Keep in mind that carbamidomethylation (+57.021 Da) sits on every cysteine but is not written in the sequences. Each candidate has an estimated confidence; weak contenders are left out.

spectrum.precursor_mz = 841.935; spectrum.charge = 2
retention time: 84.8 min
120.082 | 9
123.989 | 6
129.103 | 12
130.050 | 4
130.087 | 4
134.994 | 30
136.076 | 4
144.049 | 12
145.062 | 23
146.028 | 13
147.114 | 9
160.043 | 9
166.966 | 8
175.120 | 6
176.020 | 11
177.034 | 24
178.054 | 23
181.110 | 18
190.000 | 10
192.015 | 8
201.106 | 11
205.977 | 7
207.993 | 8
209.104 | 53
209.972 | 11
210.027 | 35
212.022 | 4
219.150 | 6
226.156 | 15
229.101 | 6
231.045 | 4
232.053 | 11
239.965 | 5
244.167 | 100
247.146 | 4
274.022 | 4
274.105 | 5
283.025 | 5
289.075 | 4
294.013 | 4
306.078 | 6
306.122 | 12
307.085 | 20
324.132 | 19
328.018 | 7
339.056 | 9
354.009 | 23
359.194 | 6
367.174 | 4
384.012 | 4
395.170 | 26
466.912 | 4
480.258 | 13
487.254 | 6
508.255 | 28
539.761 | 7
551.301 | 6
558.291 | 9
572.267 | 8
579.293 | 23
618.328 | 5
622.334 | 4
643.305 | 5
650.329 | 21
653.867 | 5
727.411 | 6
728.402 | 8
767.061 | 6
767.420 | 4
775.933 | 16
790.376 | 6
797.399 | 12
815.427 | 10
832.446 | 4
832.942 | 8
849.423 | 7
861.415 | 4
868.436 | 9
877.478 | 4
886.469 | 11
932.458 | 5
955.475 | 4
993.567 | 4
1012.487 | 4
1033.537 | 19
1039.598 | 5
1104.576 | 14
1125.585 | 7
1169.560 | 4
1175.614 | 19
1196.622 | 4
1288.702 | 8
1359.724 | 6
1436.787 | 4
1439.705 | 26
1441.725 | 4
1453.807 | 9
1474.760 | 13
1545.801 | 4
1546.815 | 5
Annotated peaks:
- imm F, 120.08
- y1-H2O, 129.10
- y1-NH3, 130.09
- int SG, 145.06
- y1, 147.11
- a2, 181.11
- b2, 209.10
- y2-H2O, 226.16
- y2, 244.17
- b3-H2O, 306.12
- b3, 324.13
- y3, 359.19
- a4, 367.17
- b4, 395.17
- a5, 480.26
- y4, 487.25
- b5, 508.26
- y5, 558.29
- b6, 579.29
- a7, 622.33
- b7, 650.33
- y7, 728.40
- b8, 797.40
- y8, 815.43
- b9, 868.44
- y9, 886.47
- b10, 955.48
- b11, 1012.49
- y10, 1033.54
- y11, 1104.58
- b12, 1125.59
- y12, 1175.61
- b13, 1196.62
- y13, 1288.70
- y14, 1359.72
- b15, 1439.71
- y15, 1474.76
- y16, 1545.80
- y16 M+1, 1546.82
Peptide candidates:
#1 HADALAAFASGLAQDPK: confident
Cleavages seen: 16 of 16 | Source protein: Tetratricopeptide repeat protein 28 (TTC28, Q96AY4) | Protein positions: 142-158 | Neutral mass: 1681.855 Da

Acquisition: Taxon: Homo sapiens. The sample: strain: HEK293; material: cells; method: affinity purification LC-MS/MS, Q Exactive. Cleavage enzyme: trypsin. Spectra were acquired by HCD fragmentation.